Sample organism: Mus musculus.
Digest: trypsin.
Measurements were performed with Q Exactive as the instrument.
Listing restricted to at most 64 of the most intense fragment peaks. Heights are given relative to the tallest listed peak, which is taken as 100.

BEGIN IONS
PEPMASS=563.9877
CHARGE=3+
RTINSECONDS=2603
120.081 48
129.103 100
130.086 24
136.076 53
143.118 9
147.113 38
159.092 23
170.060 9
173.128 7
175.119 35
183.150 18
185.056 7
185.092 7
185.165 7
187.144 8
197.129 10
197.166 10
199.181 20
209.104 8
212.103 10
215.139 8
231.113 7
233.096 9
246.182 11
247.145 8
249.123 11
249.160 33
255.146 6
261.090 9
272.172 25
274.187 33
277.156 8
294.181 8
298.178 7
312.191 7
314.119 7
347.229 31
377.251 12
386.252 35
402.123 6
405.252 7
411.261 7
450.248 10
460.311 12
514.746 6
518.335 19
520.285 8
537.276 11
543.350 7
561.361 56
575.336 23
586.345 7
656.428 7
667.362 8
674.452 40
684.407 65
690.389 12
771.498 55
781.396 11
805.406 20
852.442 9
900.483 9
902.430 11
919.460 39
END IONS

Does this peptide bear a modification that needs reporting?
No, none.

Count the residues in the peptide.
A total of 15 residues.

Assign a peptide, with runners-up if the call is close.
KIYIGDDNPLTLTVK
Match confidence: near certain

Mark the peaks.
129.103 (y1-H2O), 130.086 (y1-NH3), 136.076 (Imm-Y), 147.113 (y1), 187.144 (LT-CO internal), 197.129 (LT-H2O internal), 212.103 (NP internal), 215.139 (LT internal), 246.182 (y2), 249.160 (IY-CO internal), 277.156 (IY internal), 294.181 (PLT-H2O internal), 312.191 (PLT internal), 347.229 (y3), 377.251 (a3), 386.252 (y7^2+), 405.252 (b3), 460.311 (y4), 518.335 (b4), 543.350 (y5-H2O), 561.361 (y5), 656.428 (y6-H2O), 674.452 (y6), 690.389 (b6), 771.498 (y7), 805.406 (b7), 902.430 (b8-NH3), 919.460 (b8)

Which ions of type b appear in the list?
b3, b4, b6, b7 and b8.

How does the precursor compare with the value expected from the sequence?
Theoretical m/z 563.9856; mass error +3.8 ppm.

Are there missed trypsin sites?
Missed cleavages: 1; C-terminal to K1.

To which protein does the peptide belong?
Integrin alpha-V (Itgav, P43406), residues 646 to 660.